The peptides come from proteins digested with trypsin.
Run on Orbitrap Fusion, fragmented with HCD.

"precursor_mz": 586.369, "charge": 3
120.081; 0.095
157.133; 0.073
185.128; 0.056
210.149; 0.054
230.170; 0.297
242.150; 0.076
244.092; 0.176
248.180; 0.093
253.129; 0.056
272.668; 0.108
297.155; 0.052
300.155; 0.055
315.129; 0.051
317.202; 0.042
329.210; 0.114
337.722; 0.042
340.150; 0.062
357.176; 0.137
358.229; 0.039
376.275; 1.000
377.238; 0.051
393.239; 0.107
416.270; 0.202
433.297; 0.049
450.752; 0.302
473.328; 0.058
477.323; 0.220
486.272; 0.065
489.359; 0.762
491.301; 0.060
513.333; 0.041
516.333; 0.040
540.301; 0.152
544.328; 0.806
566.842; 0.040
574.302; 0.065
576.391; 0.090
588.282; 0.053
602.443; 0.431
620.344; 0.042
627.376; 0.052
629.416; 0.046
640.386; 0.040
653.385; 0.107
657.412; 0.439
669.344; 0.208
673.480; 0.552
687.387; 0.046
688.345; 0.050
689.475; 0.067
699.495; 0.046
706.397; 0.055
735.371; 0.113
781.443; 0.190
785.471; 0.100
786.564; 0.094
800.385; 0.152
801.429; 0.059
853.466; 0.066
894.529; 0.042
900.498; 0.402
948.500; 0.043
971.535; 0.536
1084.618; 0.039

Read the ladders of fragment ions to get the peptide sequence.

Precursor: m/z 586.369; charge: 3+; neutral mass: 1756.085 Da.

In the y series, reading runs from the C-terminus and begins at water plus a proton (19.018):
y1 376.275: +357.257 = K(+229.16)
y2 489.359: +113.084 = L/I
y3 602.443: +113.084 = L/I
y4 673.480: +71.037 = A
y5 786.564: +113.084 = L/I
Last y ion to whole peptide (MH+): 970.53 = a stretch of undetermined residues

In the b series, reading runs from the N-terminus and begins at a proton (1.007):
b1 317.202: +316.195 = S with the terminal +229.16
b2 416.270: +99.068 = V
b3 544.328: +128.058 = Q
b4 657.412: +113.084 = L/I
b5 785.471: +128.059 = Q
b6 900.498: +115.027 = D
b7 971.535: +71.037 = A
b8 1084.618: +113.083 = L/I

It matches [+229.1629]-SVQLQDAIALLK[+229.1629], which is 1756.086 Da by calculation. Note that the steps do not separate L from I.

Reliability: confident
What each peak is: 157.133 is int AI-CO; 185.128 is int AI; 230.170 is tag ion; 242.150 is int QL; 244.092 is int QD; 300.155 is int DAI; 315.129 is int QDA; 317.202 is b1; 357.176 is int LQD; 376.275 is y1; 416.270 is b2; 489.359 is y2; 516.333 is a3; 544.328 is b3; 602.443 is y3; 629.416 is a4; 640.386 is b4-NH3; 657.412 is b4; 673.480 is y4; 785.471 is b5; 786.564 is y5; 900.498 is b6; 971.535 is b7; 1084.618 is b8